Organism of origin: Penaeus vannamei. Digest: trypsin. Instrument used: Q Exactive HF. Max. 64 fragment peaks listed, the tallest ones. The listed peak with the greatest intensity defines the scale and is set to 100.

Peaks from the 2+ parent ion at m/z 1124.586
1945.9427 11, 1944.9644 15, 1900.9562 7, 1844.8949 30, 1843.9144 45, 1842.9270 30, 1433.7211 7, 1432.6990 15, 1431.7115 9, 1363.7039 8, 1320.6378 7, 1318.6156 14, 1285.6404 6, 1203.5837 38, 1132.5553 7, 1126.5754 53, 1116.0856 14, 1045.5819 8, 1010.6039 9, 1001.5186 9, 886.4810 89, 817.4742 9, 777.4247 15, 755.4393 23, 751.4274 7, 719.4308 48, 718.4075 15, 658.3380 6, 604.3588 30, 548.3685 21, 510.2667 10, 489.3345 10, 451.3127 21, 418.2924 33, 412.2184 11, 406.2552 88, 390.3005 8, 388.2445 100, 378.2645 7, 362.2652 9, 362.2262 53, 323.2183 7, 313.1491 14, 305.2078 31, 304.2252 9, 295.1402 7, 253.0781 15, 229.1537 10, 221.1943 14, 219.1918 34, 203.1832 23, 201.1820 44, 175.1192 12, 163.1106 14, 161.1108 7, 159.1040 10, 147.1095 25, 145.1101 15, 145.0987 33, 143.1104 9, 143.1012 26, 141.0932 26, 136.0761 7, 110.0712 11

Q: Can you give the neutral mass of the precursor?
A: 2247.157 Da [(m/z − 1.00728) × 2].

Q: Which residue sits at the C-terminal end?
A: L/I = leucine or isoleucine.

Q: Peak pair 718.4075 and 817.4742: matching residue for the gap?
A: The two peaks differ by 99.0667; this matches valine (V), residue mass 99.0684.

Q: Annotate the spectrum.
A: y2 229.1537 | y7 755.4393 | y8 886.4810 | y9 1001.5186 | y10 1132.5553 | y11 1203.5837 | y12 1318.6156 | y13 1431.7115 | y17 1842.9270 | b1 406.2552 | b4 718.4075 | b5 817.4742 | b7 1045.5819 | a1 378.2645 | prec-NH3^2 1116.0856 | int(PSQ-H2O) 295.1402 | int(PSQ) 313.1491 | int(PSQV) 412.2184

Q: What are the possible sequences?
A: [iTRAQ8plex]-TPSQVIDAMDMPSSVRPL
Conf.: secure, 99%
Other candidates: none found

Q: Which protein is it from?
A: Integrin alpha 8 (C7M84_014185, A0A3R7QHL0), residues 464 to 481.

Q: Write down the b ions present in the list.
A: b1, b4, b5 and b7.

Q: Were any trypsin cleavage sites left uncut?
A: No, none.